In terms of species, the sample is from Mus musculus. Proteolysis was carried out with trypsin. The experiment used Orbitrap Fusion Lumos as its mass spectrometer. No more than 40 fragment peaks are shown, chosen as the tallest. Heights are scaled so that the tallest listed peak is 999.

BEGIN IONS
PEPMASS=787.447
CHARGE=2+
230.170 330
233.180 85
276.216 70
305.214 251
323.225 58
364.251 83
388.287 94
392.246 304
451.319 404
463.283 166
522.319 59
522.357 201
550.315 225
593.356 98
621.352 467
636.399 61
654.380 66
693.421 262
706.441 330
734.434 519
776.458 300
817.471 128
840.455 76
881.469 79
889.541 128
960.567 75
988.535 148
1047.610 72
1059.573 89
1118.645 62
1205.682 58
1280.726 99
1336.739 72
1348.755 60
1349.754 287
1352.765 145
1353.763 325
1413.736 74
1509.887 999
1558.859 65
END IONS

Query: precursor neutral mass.
It comes to 1572.879 Da, via (m/z − 1.00728) × 2.

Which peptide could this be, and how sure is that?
{"(tmtpro)-SASAIM(ox)GNAK(tmtpro)": "very strong, 99%"}

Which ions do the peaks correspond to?
whole tag (305.214) | a1 (364.251) | b1 (392.246) | y1 (451.319) | b2 (463.283) | a3 (522.319) | y2 (522.357) | b3 (550.315) | a4 (593.356) | b4 (621.352) | y3 (636.399) | y4 (693.421) | a5 (706.441) | b5 (734.434) | y5-CH4SO (776.458) | b6-CH4SO (817.471) | y5 (840.455) | b6 (881.469) | y6-CH4SO (889.541) | b8-CH4SO (988.535) | y8-CH4SO (1047.610) | b9-CH4SO (1059.573) | y9-CH4SO (1118.645)

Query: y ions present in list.
y1, y2, y3, y4 and y5.

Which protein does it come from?
Hemoglobin subunit beta-1 (Hbb-b1, P02088), residues 51 to 60; number of other genes with the same peptide: 3.